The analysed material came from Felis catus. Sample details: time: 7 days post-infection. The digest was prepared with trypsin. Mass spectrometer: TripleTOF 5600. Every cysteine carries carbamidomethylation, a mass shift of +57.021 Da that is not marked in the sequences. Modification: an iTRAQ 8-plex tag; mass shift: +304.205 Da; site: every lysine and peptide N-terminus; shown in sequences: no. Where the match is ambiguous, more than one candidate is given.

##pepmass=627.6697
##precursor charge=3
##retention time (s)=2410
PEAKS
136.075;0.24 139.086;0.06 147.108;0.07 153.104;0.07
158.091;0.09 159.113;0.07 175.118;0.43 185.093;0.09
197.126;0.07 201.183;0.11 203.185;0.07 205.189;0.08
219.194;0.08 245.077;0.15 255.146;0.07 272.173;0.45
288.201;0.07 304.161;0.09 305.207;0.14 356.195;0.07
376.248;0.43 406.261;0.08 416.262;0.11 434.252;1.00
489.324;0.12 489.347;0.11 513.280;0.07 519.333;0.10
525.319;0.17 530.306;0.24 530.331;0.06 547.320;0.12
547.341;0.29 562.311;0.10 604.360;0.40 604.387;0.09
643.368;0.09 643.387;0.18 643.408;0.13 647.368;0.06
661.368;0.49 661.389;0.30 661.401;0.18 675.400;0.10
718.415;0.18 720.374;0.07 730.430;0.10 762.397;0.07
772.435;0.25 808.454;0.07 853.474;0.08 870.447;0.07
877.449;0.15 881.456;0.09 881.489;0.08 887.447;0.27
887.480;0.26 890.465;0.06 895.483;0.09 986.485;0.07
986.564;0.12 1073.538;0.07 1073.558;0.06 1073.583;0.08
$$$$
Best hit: ELNFSVDEINQIR, confident
Modified residues: only the fixed ones
Elemental formula: C75[13C]7H133N22[15N]O27
Calculated mass: 1879.9946 Da
Intensity explained: 39%
Cleavages seen: 12 of 12
Protein match: Ankyrin 3 (ANK3, A0ABI7YPN3)
Residues: 4120-4132
Organism: Felis catus
Neutral mass: 1879.987 Da
Order taken from the database: none
Peak annotations:
y1	175.118
y2	288.201
y3	416.262
y4	530.306
y5	643.387
y6	772.435
y7	887.447
y9	1073.558
b1	434.252
b2	547.341
b3	661.389
b4	808.454
b5	895.483
y1-NH3	158.091
y4-NH3	513.280
y7-NH3	870.447
b3-H2O	643.368
a1	406.261
int INQ	356.195